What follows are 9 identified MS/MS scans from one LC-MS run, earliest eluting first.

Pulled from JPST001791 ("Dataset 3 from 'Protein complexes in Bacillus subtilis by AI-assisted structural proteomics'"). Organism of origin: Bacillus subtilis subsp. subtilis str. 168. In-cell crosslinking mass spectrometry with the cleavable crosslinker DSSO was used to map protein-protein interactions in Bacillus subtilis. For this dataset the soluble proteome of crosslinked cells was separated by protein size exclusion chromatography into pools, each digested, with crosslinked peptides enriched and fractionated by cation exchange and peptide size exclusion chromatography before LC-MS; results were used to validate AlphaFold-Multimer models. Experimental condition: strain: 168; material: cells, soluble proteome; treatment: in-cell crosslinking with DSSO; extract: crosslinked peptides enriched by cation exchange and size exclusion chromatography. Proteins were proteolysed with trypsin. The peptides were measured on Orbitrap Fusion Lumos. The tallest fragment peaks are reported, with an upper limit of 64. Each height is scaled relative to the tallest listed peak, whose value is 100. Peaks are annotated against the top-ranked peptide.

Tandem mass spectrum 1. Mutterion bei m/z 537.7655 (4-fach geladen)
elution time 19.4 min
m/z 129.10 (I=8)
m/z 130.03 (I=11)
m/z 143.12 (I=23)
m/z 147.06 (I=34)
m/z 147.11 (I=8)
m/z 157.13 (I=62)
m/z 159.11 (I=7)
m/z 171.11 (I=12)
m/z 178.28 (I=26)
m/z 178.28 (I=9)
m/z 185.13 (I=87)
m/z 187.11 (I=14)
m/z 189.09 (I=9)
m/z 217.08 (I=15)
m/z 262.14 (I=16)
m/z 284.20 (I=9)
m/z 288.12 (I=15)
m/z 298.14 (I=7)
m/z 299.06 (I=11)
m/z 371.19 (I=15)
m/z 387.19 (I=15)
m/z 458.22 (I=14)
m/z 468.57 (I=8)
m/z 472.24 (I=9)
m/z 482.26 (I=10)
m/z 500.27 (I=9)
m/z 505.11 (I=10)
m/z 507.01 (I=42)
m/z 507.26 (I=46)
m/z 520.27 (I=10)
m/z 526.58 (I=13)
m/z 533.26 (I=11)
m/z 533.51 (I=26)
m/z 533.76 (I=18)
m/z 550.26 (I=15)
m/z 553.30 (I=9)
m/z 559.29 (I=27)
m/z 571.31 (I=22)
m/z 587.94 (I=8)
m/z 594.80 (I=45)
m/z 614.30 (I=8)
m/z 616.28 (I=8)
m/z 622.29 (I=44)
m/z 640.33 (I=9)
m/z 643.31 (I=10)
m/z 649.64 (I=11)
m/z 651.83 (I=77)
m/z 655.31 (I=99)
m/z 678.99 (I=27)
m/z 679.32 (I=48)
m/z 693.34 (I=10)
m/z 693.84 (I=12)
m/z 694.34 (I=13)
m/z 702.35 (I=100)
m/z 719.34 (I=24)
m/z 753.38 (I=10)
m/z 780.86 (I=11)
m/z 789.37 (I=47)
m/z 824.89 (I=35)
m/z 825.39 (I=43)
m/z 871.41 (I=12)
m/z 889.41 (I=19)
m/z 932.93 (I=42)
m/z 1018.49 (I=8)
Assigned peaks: y12++ (702.35); y17+++ (655.31); b2 (185.13); y11++ (651.83); a2 (157.13); y18+++ M+1 (679.32); y13++ (789.37); y10++ (594.80); y16+++ (622.29); y14++ M+1 (825.39); y16++ (932.93); y14++ (824.89); y18+++ (678.99); y9++ (559.29); parent-NH3++++ (533.51); internal-AV-CO (143.12); b6 (571.31); y15++ (889.41); parent-NH3++++ M+1 (533.76); y2 (262.14); y14+++ (550.26); internal-AVSE (387.19); internal-SEA (288.12); internal-SE (217.08); internal-VS (187.11); y13+++ (526.58); y12-NH3++ M+1 (694.34); y12-NH3++ (693.84); internal-AV (171.11); parent-H2O++++ (533.26); y13-NH3++ (780.86); y6 (753.38); b5-H2O (482.26); y12-H2O++ (693.34); y11-NH3++ (643.31); internal-SE-CO (189.09); b3 (284.20); b6-H2O (553.30); b5 (500.27); y12+++ (468.57); y1-H2O (129.10); y8 (1018.49); y1 (147.11); internal-VS-CO (159.11)
Possible identities:
1. IAVSEAC[+71.0371]TNAVQHAYKEDK, probability 0.90
Taxon: Bacillus subtilis | Observed mass: 2147.033 Da

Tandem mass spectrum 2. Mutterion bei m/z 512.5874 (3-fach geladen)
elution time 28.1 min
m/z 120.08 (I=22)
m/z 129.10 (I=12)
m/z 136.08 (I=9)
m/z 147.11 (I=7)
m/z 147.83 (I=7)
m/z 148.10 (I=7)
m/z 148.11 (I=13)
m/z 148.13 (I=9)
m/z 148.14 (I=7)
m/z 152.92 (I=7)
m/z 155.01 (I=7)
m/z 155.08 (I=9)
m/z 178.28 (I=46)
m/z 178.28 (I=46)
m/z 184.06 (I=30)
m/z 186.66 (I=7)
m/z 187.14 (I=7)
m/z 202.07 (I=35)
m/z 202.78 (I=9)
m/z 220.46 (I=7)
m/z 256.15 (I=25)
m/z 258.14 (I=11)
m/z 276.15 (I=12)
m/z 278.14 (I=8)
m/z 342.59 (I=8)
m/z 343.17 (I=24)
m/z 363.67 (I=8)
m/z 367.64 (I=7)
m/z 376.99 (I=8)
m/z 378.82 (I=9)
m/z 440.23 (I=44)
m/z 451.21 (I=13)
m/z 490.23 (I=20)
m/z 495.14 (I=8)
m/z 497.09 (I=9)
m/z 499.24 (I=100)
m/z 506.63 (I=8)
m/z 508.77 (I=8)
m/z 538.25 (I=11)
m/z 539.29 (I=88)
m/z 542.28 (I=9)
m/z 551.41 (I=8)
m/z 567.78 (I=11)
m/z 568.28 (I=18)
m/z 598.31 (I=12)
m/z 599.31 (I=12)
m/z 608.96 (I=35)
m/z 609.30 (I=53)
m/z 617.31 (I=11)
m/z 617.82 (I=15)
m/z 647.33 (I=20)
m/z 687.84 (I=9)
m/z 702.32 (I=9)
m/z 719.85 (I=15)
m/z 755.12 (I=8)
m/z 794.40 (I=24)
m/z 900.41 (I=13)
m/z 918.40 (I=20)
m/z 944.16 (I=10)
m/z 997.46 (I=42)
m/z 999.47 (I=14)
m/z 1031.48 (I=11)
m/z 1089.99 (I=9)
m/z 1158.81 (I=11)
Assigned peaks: y9++ (499.24); b5 (539.29); b4 (440.23); y9 (997.46); b3 (343.17); imm. F (120.08); y9-H2O++ (490.23); y8 (900.41); y2 (276.15); y1-H2O (129.10); y2-H2O (258.14); y4 (538.25); y1 (147.11)
Possible identities:
1. RGEPVPGSFAFDEK, probability 0.99
Share of listed intensity explained: 36% | Backbone bonds with an ion: 7 of 13 | Taxon: Bacillus subtilis | Observed mass: 1534.740 Da | Order not fixed by the main ion series: R1-E3, G7-A10, F11-D12

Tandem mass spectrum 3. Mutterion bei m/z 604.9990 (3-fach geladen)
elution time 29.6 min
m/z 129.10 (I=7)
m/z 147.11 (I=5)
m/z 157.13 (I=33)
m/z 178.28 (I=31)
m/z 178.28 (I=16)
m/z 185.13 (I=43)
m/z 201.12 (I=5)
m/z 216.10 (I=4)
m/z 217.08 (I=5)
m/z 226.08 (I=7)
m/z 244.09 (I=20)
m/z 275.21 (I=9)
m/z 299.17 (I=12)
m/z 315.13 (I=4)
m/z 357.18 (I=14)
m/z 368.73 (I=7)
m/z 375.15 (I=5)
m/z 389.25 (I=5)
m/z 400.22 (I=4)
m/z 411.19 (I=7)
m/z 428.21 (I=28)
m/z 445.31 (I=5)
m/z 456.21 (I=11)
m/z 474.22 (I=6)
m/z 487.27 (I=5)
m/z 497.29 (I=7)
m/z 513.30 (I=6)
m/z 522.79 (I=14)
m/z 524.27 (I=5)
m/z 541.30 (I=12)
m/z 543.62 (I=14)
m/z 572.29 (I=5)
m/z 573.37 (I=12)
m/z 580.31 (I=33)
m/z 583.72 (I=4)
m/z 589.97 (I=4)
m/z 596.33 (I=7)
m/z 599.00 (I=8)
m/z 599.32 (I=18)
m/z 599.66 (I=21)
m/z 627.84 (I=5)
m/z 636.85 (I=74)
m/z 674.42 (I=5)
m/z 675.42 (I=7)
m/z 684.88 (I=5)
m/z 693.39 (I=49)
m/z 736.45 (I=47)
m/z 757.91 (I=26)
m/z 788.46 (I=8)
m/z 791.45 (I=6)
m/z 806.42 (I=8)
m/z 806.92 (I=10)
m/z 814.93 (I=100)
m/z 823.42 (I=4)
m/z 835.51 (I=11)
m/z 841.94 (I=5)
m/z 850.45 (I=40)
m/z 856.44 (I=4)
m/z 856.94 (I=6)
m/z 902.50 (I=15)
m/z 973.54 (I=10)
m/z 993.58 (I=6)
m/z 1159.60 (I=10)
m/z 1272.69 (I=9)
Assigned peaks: y16++ (814.93); y13++ (636.85); y14++ (693.39); b2 (185.13); y17++ (850.45); y12++ (580.31); a2 (157.13); b4 (428.21); y15++ (757.91); parent-NH3+++ M+1 (599.66); internal-NE (244.09); parent-NH3+++ (599.32); y9 (902.50); internal-NEI (357.18); y11++ (522.79); y16+++ (543.62); y6 (573.37); b5 (541.30); b3 (299.17); y10 (973.54); y12 (1159.60); y16-NH3++ M+1 (806.92); y13 (1272.69); y2 (275.21); parent-H2O+++ (599.00); y16-NH3++ (806.42); y8 (788.46); y1-H2O (129.10); internal-NE-H2O (226.08); b4-NH3 (411.19); a5 (513.30); y1 (147.11); b5-NH3 (524.27); y7 (674.42); y10++ (487.27); y13-H2O++ (627.84); y14-NH3++ (684.88); y4 (445.31); y17-NH3++ (841.94); b8-NH3 (823.42); internal-NT (216.10); internal-ANE (315.13); a4 (400.22)
Possible identities:
1. LANEILDAANNTGAAVKK, probability 0.99
Share of listed intensity explained: 78% | Backbone bonds with an ion: 15 of 17 | Taxon: Bacillus subtilis | Observed mass: 1811.975 Da | Order not fixed by the main ion series: G13-A14, A15-V16

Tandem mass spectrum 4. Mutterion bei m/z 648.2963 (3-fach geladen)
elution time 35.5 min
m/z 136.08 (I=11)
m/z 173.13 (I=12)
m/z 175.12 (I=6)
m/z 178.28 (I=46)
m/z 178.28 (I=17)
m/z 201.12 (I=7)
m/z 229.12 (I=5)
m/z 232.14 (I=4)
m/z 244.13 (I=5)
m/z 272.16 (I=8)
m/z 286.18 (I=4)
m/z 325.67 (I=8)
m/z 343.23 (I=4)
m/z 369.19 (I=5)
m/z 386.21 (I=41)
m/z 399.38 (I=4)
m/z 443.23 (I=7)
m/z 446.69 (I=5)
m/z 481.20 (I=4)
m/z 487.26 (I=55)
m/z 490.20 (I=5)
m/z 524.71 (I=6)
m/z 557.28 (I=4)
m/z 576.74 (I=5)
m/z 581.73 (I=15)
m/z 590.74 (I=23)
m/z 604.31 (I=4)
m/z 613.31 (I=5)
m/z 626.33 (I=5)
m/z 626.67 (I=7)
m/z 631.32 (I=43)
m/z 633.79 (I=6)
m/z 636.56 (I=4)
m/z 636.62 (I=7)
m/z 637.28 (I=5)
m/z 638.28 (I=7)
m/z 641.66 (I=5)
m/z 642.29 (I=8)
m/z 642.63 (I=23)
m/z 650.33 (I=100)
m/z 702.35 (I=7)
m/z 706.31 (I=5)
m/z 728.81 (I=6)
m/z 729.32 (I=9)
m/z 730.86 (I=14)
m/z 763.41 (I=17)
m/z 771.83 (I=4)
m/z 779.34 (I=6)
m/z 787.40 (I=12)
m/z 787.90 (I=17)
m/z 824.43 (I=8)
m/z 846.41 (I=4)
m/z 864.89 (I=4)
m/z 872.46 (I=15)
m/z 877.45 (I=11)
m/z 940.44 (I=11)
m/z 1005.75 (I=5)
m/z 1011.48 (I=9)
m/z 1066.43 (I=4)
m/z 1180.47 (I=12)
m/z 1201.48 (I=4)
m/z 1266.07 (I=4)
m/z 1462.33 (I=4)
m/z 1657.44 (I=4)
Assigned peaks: y5 (650.33); y4 (487.26); y3 (386.21); parent-NH3+++ (642.63); b10++ (590.74); y6 (763.41); b10-H2O++ (581.73); b10 (1180.47); y7 (877.45); imm. Y (136.08); b12++ M+1 (729.32); y5++ (325.67); parent-H2O+++ (642.29); b11-H2O++ (638.28); b13++ (779.34); y1 (175.12); b9-H2O++ (524.71); b12++ (728.81); b7++ (446.69); y3-NH3 (369.19); y4++ (244.13); b8++ (490.20); b8-H2O++ (481.20); b9 (1066.43)
Possible identities:
1. TPM[Oxidation]HFFDSSNLYTPNR, probability 0.99
Share of listed intensity explained: 53% | Backbone bonds with an ion: 8 of 15 | Taxon: Bacillus subtilis | Observed mass: 1941.867 Da | Order not fixed by the main ion series: T1-D7, P14-N15

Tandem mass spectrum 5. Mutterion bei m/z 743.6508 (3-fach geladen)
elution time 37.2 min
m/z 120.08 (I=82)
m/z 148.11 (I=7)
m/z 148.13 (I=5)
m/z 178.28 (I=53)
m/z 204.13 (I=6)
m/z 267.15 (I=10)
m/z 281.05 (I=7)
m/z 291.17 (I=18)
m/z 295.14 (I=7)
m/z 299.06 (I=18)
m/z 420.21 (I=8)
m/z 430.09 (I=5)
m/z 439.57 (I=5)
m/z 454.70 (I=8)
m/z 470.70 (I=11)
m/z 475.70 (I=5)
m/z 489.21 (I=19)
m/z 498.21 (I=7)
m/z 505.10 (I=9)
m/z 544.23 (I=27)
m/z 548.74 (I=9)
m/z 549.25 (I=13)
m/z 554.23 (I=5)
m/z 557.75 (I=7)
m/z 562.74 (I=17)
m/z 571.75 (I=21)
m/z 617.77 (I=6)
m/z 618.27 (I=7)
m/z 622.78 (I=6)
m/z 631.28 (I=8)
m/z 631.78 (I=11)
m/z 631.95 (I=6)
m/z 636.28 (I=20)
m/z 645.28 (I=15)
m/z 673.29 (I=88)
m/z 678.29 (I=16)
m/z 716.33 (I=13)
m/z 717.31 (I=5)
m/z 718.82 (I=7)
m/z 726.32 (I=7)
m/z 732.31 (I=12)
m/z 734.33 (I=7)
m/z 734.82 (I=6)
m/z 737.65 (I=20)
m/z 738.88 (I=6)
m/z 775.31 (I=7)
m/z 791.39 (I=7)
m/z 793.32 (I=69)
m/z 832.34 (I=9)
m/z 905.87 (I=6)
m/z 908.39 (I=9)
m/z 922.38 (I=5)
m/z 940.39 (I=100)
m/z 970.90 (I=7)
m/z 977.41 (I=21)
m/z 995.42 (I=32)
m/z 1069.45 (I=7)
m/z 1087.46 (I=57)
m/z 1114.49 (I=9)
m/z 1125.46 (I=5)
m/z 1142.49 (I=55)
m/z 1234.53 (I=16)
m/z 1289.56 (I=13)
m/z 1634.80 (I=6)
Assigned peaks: y8 (940.39); imm. F (120.08); y7 (793.32); y9 (1087.46); b10 (1142.49); b9 (995.42); y9++ (544.23); b10++ (571.75); b9-H2O (977.41); b11-H2O++ (636.28); parent-H2O+++ (737.65); b9-H2O++ (489.21); y3 (291.17); b10-H2O++ (562.74); y6 (678.29); y10 (1234.53); b11++ (645.28); b11 (1289.56); y5 (549.25); y8++ (470.70); internal-FF-CO (267.15); b8 (908.39); b14-NH3++ (832.34); a10 (1114.49); y4 (420.21); b8++ (454.70); b12++ (718.82); y9-H2O (1069.45); b9++ (498.21); internal-FF (295.14); y10++ M+1 (618.27); y7-H2O (775.31); y10++ (617.77); y2 (204.13); y8-H2O (922.38); b10-NH3 (1125.46)
Possible identities:
1. TNDRYSNGSFFFDEEESGK, probability 0.99
Share of listed intensity explained: 69% | Backbone bonds with an ion: 10 of 18 | Taxon: Bacillus subtilis | Observed mass: 2227.931 Da | Order not fixed by the main ion series: T1-G8, G18-K19

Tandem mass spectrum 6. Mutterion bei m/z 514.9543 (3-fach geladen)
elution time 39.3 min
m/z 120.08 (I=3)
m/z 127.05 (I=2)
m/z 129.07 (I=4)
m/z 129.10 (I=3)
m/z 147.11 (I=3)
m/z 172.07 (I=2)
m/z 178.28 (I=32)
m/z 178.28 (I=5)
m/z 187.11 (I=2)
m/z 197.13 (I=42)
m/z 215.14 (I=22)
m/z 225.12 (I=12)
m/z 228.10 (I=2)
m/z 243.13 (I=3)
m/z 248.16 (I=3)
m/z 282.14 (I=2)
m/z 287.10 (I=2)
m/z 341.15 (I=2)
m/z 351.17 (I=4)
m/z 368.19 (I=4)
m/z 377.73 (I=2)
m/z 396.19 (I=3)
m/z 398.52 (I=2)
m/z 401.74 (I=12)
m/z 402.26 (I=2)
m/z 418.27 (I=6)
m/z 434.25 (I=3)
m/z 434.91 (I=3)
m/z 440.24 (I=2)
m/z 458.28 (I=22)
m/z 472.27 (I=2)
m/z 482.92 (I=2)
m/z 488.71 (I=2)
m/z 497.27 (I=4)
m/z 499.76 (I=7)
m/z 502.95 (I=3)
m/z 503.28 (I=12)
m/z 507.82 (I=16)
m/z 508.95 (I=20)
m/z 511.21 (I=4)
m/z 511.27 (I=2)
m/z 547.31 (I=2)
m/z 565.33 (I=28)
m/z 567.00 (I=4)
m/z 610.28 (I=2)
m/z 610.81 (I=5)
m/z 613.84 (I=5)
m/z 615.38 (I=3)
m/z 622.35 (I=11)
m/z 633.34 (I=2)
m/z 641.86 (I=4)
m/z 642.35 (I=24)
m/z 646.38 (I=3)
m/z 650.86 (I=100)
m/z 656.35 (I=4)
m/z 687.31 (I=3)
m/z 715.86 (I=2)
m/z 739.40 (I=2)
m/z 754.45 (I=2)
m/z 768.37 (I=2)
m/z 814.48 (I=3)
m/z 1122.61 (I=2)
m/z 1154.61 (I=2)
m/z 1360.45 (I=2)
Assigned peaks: y12++ (650.86); y10++ (565.33); y12-NH3++ (642.35); a2 (215.14); y8++ (458.28); parent-H2O+++ (508.95); y9++ (507.82); b2-H2O (225.12); y7++ (401.74); y11++ (622.35); y4 (418.27); y11-NH3++ (613.84); b5-H2O (511.21); y12-H2O++ (641.86); y6 (646.38); y1 (147.11); y2 (248.16); y12+++ (434.25); y1-H2O (129.10); b4-H2O (396.19); b2 (243.13); internal-GND (287.10); b6-H2O (610.28); y5 (547.31); b8-H2O++ (440.24); internal-GN (172.07); b3-H2O (282.14)
Possible identities:
1. EIGNDVLRVEGLTK, probability 0.99
Share of listed intensity explained: 64% | Backbone bonds with an ion: 11 of 13 | Taxon: Bacillus subtilis | Observed mass: 1541.841 Da | Order not fixed by the main ion series: E1-I2, G11-L12

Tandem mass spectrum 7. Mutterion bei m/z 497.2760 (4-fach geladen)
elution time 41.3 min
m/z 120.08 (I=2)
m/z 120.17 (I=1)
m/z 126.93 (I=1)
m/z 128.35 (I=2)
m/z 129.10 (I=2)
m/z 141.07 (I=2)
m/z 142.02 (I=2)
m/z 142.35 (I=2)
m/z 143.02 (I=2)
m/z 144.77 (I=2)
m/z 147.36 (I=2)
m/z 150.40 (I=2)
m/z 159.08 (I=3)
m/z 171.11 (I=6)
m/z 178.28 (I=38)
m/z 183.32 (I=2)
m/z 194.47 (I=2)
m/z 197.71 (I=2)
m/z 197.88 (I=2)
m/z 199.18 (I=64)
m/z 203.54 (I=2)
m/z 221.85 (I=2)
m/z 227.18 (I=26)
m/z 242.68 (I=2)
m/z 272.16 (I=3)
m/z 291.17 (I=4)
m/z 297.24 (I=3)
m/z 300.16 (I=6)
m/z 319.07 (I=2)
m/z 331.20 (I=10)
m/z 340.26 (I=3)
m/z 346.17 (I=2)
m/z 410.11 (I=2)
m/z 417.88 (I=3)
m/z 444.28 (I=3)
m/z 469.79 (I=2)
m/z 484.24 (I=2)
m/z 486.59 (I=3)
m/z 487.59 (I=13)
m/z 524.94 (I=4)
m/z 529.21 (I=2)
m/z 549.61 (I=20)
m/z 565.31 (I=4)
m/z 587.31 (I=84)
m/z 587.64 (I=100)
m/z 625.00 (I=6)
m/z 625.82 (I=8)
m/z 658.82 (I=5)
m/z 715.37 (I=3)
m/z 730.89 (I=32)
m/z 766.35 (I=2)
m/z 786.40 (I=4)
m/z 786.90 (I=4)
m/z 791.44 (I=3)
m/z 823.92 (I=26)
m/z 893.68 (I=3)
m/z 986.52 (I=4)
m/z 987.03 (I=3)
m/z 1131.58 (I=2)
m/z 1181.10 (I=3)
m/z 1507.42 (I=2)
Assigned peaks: y16+++ M+1 (587.64); y16+++ (587.31); a2 (199.18); y13++ (730.89); y15++ (823.92); b2 (227.18); y15+++ (549.61); y13+++ (487.59); y3 (331.20); y11++ (625.82); y17+++ (625.00); internal-IGE (300.16); internal-IG (171.11); y14-H2O++ M+1 (786.90); y5++ (291.17); y14-H2O++ (786.40); y4 (444.28); b3 (340.26); imm. F (120.08); y1-H2O (129.10)
Possible identities:
1. LIIGEPLHQADFAHLPSK, probability 0.90
Share of listed intensity explained: 76% | Backbone bonds with an ion: 8 of 17 | Taxon: Bacillus subtilis | Observed mass: 1985.075 Da | Order not fixed by the main ion series: G4-E5, P6-L7, H8-A13, P16-K18

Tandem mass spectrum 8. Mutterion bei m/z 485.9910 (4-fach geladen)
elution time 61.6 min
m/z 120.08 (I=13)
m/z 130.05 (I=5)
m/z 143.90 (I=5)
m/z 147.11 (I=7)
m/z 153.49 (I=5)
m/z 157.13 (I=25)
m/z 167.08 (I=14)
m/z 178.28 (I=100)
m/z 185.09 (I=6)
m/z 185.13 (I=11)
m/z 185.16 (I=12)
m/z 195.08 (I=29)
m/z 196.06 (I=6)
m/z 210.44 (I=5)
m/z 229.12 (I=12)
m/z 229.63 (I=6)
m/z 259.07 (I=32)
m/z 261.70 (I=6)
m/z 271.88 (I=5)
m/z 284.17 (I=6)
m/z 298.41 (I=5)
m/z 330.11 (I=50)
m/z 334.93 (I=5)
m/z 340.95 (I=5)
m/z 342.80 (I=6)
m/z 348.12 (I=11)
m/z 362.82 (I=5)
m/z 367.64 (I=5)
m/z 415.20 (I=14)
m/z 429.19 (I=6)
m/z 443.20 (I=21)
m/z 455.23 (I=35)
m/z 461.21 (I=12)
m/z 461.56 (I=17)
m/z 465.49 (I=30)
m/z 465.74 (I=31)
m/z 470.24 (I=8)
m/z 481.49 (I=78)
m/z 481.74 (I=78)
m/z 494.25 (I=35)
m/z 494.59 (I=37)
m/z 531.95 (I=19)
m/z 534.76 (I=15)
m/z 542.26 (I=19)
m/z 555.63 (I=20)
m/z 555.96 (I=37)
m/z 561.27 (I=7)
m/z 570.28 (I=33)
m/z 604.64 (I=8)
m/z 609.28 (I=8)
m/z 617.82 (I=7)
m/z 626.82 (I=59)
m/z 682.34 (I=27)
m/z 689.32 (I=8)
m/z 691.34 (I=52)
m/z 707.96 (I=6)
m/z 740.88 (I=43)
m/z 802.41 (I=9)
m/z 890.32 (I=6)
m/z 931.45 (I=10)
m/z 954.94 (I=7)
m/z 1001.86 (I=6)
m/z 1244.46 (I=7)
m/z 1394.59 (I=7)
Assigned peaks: parent-H2O++++ (481.49); parent-NH3++++ (481.74); b11++ (626.82); y11++ (691.34); b3-H2O (330.11); y12++ (740.88); y12+++ M+1 (494.59); y14+++ M+1 (555.96); y12+++ (494.25); b10++ (570.28); b2-H2O (259.07); y11-H2O++ (682.34); internal-AL-CO (157.13); b4-H2O (443.20); y14+++ (555.63); y13+++ (531.95); y4 (542.26); y8++ (534.76); imm. F (120.08); b4 (461.21); internal-VE (229.12); b3 (348.12); internal-AL (185.13); y7 (931.45); y15+++ (604.64); b6 (689.32); b11-H2O++ (617.82); b10-H2O++ (561.27); y1 (147.11); y2 (284.17)
Possible identities:
1. EM[Oxidation]ALVEIAHELFEEHK, probability 0.99
Share of listed intensity explained: 65% | Backbone bonds with an ion: 13 of 15 | Taxon: Bacillus subtilis | Observed mass: 1939.935 Da | Order not fixed by the main ion series: I7-A8

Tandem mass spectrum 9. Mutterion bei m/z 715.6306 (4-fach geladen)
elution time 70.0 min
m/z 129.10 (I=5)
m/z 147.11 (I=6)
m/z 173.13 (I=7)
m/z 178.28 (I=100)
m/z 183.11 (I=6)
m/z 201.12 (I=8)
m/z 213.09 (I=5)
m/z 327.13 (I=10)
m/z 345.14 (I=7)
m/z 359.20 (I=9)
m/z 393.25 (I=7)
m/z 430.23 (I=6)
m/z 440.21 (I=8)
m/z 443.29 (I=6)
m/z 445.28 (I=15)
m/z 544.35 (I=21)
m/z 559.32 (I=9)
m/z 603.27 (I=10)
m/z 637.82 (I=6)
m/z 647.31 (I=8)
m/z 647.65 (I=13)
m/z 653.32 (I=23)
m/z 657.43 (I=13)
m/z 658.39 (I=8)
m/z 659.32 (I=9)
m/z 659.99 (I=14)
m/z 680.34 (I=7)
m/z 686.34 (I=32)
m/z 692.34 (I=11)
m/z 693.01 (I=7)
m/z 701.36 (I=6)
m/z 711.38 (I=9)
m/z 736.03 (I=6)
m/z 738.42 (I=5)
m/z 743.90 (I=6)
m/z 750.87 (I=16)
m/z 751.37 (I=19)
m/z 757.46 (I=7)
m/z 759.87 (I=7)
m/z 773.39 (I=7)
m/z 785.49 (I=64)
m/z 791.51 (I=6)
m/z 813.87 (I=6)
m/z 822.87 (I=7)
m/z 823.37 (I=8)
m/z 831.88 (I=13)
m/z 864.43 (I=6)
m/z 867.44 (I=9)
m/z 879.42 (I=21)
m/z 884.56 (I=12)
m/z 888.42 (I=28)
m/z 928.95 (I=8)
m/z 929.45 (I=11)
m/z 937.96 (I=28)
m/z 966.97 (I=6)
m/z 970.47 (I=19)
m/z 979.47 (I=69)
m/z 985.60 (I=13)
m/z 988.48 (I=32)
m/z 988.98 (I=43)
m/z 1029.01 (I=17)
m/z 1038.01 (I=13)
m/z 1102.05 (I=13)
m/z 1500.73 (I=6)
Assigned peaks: b18-H2O++ (979.47); y8 (785.49); b18++ M+1 (988.98); b18++ (988.48); b16++ (888.42); b17++ (937.96); y5 (544.35); b16-H2O++ (879.42); b19-H2O++ (1029.01); y4 (445.28); y10 (985.60); y6 (657.43); b19++ (1038.01); b21++ (1102.05); b15++ (831.88); y9 (884.56); b19+++ (692.34); b17-H2O++ M+1 (929.45); b3-H2O (327.13); parent-NH3++++ (711.38); b25+++ (867.44); b18+++ (659.32); b15-H2O++ M+1 (823.37); internal-VT (201.12); b17-H2O++ (928.95); b4-H2O (440.21); internal-VT-CO (173.13); b3 (345.14); y8++ (393.25); b15-H2O++ (822.87); internal-VT-H2O (183.11); y1 (147.11); b2-H2O (213.09); y1-H2O (129.10)
Possible identities:
1. ETNIPVFHDDQHGTAIVTVAGLVNALK, probability 0.90
Share of listed intensity explained: 59% | Backbone bonds with an ion: 11 of 26 | Taxon: Bacillus subtilis | Observed mass: 2858.493 Da | Order not fixed by the main ion series: E1-N3, I4-A15, A20-G21, N24-A25